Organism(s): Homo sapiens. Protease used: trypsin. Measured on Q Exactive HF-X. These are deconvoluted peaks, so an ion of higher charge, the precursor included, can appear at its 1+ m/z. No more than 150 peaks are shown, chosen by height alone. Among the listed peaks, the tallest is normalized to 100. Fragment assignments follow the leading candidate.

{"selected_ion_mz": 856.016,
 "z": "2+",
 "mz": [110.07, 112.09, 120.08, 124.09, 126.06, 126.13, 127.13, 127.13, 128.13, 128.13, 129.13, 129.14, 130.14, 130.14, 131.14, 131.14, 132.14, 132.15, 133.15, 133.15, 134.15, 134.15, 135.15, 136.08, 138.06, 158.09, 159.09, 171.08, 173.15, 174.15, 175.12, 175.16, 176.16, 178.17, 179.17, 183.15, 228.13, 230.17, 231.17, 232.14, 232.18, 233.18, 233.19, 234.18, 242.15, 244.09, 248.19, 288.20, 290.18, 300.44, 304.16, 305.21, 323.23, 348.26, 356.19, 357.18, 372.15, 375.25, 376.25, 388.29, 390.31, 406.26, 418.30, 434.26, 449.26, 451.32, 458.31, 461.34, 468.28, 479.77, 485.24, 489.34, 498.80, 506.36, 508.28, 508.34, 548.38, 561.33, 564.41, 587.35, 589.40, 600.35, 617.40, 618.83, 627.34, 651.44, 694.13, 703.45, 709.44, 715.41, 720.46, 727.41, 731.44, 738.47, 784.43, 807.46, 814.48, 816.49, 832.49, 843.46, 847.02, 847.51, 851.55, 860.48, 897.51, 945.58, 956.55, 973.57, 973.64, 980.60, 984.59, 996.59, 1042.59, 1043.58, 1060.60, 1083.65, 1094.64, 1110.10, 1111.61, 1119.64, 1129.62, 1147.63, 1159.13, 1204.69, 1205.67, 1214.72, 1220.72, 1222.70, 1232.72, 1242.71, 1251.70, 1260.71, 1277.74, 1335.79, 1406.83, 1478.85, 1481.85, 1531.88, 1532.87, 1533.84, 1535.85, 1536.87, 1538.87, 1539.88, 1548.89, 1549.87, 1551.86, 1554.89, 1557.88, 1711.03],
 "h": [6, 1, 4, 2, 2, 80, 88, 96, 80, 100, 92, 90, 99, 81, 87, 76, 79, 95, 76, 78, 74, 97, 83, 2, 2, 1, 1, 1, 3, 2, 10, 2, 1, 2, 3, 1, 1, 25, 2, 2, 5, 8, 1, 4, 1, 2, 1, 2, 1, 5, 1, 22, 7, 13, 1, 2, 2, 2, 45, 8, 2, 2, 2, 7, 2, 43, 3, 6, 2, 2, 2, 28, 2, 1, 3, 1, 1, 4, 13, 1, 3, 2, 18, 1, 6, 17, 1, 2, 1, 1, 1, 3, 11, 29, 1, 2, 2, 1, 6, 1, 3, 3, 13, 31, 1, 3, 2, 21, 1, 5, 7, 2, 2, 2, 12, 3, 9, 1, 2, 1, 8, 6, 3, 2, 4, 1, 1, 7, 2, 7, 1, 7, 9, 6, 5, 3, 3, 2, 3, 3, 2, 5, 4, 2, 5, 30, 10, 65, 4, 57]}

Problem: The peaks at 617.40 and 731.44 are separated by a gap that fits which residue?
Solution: Subtraction gives 114.04, which matches the residue mass of asparagine (N) (114.04).

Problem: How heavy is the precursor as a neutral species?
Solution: The expression (m/z − 1.00728) × 2 evaluates to 1710.017 Da.

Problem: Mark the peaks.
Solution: 451.32 y1, 564.41 y2, 651.44 y3, 738.47 y4, 851.55 y5, 980.60 y6, 1094.64 y7, 1222.70 y8, 1335.79 y9, 376.25 b1, 489.34 b2, 617.40 b3, 731.44 b4, 860.48 b5, 973.57 b6, 1060.60 b7, 1147.63 b8, 1260.71 b9, 720.46 y4-H2O, 1204.69 y8-H2O, 1205.67 y8-NH3, 843.46 b5-NH3, 956.55 b6-NH3, 1042.59 b7-H2O, 1129.62 b8-H2O, 1242.71 b9-H2O, 348.26 a1, 461.34 a2, 589.40 a3, 703.45 a4, 832.49 a5, 945.58 a6, 1119.64 a8, 1232.72 a9, 847.02 precursor-H2O++, 847.51 precursor-NH3++, 1711.03 precursor, 242.15 internal IQ, 244.09 internal NE, 356.19 internal IQN, 357.18 internal NEI, 372.15 internal QNE, 485.24 internal IQNE, 305.21 whole tag, 126.13 tag reporter, 127.13 tag reporter, 127.13 tag reporter, 128.13 tag reporter, 128.13 tag reporter, 129.13 tag reporter, 129.14 tag reporter, 130.14 tag reporter, 130.14 tag reporter, 131.14 tag reporter, 131.14 tag reporter, 132.14 tag reporter, 132.15 tag reporter, 133.15 tag reporter, 133.15 tag reporter, 134.15 tag reporter, 134.15 tag reporter, 135.15 tag reporter

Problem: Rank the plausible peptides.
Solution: [+304.2071]-AIQNEISSLK[+304.2071]
Est. probability: 99%

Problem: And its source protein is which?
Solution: Isoform 8 of Plectin (PLEC, Q15149-8), residues 6 to 15.

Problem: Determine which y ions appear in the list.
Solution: y1, y2, y3, y4, y5, y6, y7, y8 and y9.

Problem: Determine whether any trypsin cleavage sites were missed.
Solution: None were missed.

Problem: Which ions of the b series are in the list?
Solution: b1, b2, b3, b4, b5, b6, b7, b8 and b9.